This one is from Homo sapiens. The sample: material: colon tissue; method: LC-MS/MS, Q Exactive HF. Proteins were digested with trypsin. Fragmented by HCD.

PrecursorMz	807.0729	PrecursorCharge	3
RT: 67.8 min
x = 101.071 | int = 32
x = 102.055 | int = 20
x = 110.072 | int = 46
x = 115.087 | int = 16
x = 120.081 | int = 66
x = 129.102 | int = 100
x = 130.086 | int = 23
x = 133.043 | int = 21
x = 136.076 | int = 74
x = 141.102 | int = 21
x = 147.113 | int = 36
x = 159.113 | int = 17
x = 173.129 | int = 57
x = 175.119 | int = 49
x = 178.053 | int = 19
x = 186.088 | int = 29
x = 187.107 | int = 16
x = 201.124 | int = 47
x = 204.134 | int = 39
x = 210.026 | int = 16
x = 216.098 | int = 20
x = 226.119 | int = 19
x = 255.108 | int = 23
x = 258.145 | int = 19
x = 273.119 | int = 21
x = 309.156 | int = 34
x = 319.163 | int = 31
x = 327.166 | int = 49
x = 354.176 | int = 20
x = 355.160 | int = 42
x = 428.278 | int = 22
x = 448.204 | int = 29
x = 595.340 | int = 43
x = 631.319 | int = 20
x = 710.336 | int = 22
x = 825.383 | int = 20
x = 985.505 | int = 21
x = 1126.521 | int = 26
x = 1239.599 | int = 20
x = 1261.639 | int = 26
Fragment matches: 147.11 (y1 +K), 204.13 (y2 +G), 319.16 (y3 +D), 448.20 (y4 +E), 710.34 (y6 +YV), 1126.52 (y10), 1239.60 (y11 +L), 186.09 (b2 +QG), 273.12 (b3 +S), 129.10 (y1-H2O), 130.09 (y1-NH3), 187.11 (y2-NH3), 255.11 (b3-H2O), 354.18 (b4-H2O), 355.16 (b4-NH3), 101.07 (a1), 173.13 (internal-LS-CO), 201.12 (internal-LS), 102.06 (immonium E), 110.07 (immonium H), 136.08 (immonium Y)
Assignment: QGSVVSSRIQ[Deamidated]HLSTIDYVEDGK
Confidence: 75%
Alternatives: QGSVVSSRIQHLSTIDYVEDGK isolated at M+1 15%
The extra dalton could be deamidation or an isotope peak.
From protein: FERM domain-containing protein 8 (FRMD8, Q9BZ67)
Precursor neutral mass: 2418.197 Da